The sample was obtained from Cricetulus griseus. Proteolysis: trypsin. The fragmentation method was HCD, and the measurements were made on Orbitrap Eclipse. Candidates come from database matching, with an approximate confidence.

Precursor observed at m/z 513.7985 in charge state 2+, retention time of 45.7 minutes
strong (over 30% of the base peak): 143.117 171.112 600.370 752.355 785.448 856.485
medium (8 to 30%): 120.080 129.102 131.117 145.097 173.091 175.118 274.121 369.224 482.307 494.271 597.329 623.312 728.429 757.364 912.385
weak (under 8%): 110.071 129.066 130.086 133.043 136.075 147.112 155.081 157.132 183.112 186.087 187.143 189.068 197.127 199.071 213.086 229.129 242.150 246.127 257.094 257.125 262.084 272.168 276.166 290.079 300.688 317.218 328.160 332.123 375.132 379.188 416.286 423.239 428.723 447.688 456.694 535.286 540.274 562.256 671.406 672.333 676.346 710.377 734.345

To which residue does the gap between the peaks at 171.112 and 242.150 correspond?
It works out to 71.038, which fits alanine (A) (residue mass 71.037).

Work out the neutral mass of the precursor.
Subtract 1.00728 from the m/z and multiply the result by 2: 1025.582 Da.

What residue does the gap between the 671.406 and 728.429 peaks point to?
It works out to 57.023, which fits glycine (G) (residue mass 57.021).

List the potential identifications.
AVAGGAPSVGIK (99%)

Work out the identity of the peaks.
129.066 internal AG; 129.102 y1-H2O; 130.086 y1-NH3; 143.117 a2; 147.112 y1; 171.112 b2; 186.087 internal AGG; 242.150 b3; 257.125 internal AGGA; 300.688 y6++; 317.218 y3; 416.286 y4; 600.370 y6; 671.406 y7; 710.377 b9; 728.429 y8; 785.448 y9; 856.485 y10

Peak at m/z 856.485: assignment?
m/z: 856.485 | Ion: y10 | Description: the last 10 residues (AGGAPSVGIK), charge 1+

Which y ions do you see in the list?
y1, y3, y4, y6, y7, y8, y9 and y10.